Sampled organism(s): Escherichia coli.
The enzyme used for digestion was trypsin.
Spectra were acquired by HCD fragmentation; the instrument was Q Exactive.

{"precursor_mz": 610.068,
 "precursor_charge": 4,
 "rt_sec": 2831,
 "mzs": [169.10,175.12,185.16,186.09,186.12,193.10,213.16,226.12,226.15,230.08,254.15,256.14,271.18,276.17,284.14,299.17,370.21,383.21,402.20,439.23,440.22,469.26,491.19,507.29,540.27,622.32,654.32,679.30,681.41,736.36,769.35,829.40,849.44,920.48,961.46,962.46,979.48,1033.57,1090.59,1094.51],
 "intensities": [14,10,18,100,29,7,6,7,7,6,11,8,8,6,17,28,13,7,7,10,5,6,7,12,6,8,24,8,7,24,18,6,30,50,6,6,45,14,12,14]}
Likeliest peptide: [Carbamidomethyl]-LVKPWVGGYTGKDPLDNTYTR
P(correct): 0.45
Other candidates: LVK[Carbamidomethyl]PWVGGYTGKDPLDNTYTR 0.15
Positional isomers that this scan does not fully resolve.
Observed mass: 2436.243 Da
Fragment assignments (first sequence):
y1 175.12
y2 276.17
y3 439.23
y5 654.32
y6 769.35
y8 979.48
y9 1094.51
y15²⁺ 829.40
b5 681.41
y8-H2O 961.46
y8-NH3 962.46
int(PWV) 383.21
int(TGKD) 402.20